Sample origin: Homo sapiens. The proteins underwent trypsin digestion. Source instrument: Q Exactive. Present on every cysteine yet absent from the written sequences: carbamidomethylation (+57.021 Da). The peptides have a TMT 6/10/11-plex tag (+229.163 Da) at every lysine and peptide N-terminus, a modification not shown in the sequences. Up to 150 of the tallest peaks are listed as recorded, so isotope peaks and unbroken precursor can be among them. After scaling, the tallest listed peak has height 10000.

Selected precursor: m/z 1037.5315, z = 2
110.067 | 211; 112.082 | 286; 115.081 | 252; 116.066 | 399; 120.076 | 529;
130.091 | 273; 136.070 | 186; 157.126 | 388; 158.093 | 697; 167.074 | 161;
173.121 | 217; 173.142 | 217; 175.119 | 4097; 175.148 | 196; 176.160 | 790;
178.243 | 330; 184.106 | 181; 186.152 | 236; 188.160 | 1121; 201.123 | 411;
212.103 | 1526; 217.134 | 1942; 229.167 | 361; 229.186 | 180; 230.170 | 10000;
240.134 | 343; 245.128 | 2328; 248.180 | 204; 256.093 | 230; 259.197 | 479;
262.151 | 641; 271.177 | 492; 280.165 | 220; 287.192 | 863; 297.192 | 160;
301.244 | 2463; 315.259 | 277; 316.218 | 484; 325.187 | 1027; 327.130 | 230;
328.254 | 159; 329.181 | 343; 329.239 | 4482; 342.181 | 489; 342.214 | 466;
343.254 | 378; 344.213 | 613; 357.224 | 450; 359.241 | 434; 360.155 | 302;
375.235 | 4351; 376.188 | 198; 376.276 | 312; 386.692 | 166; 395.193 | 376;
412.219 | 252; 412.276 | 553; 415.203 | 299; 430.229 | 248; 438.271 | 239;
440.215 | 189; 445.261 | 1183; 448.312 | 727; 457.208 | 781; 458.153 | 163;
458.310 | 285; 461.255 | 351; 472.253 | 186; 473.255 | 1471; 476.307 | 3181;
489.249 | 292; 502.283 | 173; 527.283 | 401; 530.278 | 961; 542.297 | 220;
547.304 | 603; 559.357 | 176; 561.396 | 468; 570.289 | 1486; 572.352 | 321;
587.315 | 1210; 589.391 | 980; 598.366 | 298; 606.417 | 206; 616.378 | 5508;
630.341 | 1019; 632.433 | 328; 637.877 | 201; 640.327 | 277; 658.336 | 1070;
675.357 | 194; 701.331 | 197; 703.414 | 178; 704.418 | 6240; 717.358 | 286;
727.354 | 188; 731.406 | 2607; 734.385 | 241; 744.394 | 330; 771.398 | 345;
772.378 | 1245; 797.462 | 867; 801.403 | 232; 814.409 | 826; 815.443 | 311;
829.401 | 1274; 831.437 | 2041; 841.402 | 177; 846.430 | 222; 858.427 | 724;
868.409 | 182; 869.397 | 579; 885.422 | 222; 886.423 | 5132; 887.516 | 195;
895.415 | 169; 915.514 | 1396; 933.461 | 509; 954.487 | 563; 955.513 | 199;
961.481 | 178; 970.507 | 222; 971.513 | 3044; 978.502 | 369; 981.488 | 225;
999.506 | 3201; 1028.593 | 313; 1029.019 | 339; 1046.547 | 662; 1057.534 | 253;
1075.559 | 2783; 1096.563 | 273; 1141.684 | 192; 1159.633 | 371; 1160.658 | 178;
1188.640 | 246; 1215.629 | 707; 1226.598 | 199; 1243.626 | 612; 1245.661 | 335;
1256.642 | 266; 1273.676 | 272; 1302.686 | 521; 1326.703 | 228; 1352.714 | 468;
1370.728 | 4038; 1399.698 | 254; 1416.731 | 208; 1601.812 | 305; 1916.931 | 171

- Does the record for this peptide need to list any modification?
  No, there is none to report.

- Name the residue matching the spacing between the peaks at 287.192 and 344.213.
  The two peaks differ by 57.021; this matches glycine (G), residue mass 57.021.

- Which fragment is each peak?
  - y1, 175.119
- y2, 262.151
- y3, 375.235
- y5, 587.315
- y6, 734.385
- y7, 831.437
- y8, 978.502
- y9, 1075.559
- y10, 1188.640
- y11, 1245.661
- y12, 1302.686
- y13, 1416.731
- y15, 1601.812
- y15^2, 801.403
- b1, 287.192
- b2, 344.213
- b3, 473.255
- b4, 530.278
- b5, 658.336
- b6, 772.378
- b7, 829.401
- b8, 886.423
- b9, 999.506
- b10, 1096.563
- b11, 1243.626
- y1-17, 158.093
- y2-17, 245.128
- y3-18, 357.224
- y4-18, 472.253
- y5-17, 570.289
- y6-17, 717.358
- y7-17, 814.409
- y8-17, 961.481
- y13-17, 1399.698
- b5-18, 640.327
- b8-18, 868.409
- b8-17, 869.397
- b9-18, 981.488
- b11-17, 1226.598
- a1, 259.197
- a2, 316.218
- a3, 445.261
- a4, 502.283
- a5, 630.341
- a8, 858.427
- a9, 971.513
- a11, 1215.629
- precursor-17^2, 1029.019
- int GGLP, 325.187
- int PFP, 342.181
- int FPD, 360.155
- int PFPD, 457.208
- int PFPF, 489.249
- int PFPFPD, 701.331
- whole tag, 230.170

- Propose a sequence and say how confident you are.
    GGEGQNGGLPFPFPDISR	0.99

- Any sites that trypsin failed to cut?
  Missed sites: 0.

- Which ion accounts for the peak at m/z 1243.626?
  It is b11 at m/z 1243.626: the first 11 residues (GGEGQNGGLPF), charge 1+.

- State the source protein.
  Transforming growth factor beta receptor type 3 (TGFBR3, Q03167), residues 393 to 410.